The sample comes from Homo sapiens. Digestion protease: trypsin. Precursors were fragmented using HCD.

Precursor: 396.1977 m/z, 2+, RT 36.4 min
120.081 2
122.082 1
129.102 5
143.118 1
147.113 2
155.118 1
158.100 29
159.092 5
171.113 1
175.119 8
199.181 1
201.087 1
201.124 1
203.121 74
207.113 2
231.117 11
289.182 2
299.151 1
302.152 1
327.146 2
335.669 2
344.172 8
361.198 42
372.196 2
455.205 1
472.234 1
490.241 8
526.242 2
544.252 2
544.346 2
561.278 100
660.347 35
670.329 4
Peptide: MVAEWR
Probability correct: 99%
Lower-ranked matches: none in contention
Monoisotopic mass: 790.3796 Da; Taxon: Homo sapiens; Precursor neutral mass: 790.381 Da; Order taken from the database: none
Identified fragments: VA-CO internal 143.118 | immonium W 159.092 | VA internal 171.113 | y(1) 175.119 | AE internal 201.087 | a(2) 203.121 | b(2) 231.117 | b(3) 302.152 | y(2)-NH3 344.172 | y(2) 361.198 | y(3)-H2O 472.234 | y(3) 490.241 | y(4)-NH3 544.252 | y(4) 561.278 | y(5) 660.347